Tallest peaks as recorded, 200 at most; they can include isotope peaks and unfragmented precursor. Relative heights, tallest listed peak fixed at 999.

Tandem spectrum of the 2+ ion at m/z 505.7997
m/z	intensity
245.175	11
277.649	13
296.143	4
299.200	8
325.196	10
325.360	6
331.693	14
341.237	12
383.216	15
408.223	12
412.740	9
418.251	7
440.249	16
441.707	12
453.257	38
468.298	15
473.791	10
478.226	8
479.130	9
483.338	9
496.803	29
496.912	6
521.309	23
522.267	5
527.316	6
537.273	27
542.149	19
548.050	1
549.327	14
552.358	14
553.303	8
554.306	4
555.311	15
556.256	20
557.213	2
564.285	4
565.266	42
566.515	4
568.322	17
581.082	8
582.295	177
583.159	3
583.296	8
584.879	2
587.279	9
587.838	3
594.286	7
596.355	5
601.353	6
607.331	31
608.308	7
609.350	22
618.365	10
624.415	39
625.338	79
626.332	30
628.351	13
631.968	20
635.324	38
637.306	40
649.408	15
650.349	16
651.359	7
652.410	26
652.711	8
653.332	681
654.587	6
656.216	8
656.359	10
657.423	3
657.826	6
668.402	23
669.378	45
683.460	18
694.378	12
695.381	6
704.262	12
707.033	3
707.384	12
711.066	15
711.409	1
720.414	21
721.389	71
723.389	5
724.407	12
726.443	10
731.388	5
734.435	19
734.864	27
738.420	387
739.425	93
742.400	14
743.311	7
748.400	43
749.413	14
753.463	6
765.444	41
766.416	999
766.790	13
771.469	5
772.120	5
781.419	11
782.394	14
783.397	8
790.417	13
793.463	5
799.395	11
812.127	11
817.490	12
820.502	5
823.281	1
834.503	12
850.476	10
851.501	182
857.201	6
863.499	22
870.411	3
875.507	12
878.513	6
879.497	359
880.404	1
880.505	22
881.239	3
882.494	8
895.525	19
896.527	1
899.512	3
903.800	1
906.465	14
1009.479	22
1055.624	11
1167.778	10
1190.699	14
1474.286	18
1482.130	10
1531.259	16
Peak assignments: 766.42 -> b7, 653.33 -> b6, 738.42 -> a7, 879.50 -> b8, 851.50 -> a8, 582.30 -> b5, 739.43 -> a7 isotope, 625.34 -> a6, 669.38 -> y6-NH3, 748.40 -> b7-H2O, 565.27 -> b5-NH3, 453.26 -> b4, 635.32 -> b6-H2O, 626.33 -> a6 isotope, 880.51 -> b8 isotope, 440.25 -> b8++, 749.41 -> b7-H2O isotope, 325.20 -> b3, 583.30 -> b5 isotope, 554.31 -> a5, 564.29 -> b5-H2O
Rank 1: RPAQEALLL - confident, 99%
PTMs: none | Molecular formula: C45H79N13O13 | Calculated mass: 1009.5920 Da | Error: -7.1 ppm | Bonds covered: 6 of 8 | Species: Homo sapiens | Neutral mass: 1009.585 Da | Order not fixed by the main ion series: R1-A3

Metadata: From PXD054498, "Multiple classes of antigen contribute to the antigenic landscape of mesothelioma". The sample under study is from Homo sapiens. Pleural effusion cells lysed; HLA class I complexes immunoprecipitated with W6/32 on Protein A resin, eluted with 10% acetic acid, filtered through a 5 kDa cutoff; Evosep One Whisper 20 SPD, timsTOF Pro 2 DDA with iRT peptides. Conditions of this sample: material: pleural effusion cells; clinical group: epithelioid malignant pleural mesothelioma; extract: HLA class I peptides (W6/32 immunoprecipitation). Was there a digestion step? No, the peptides were measured without protease treatment. Mass spectrometer: Bruker Daltonics timsTOF series.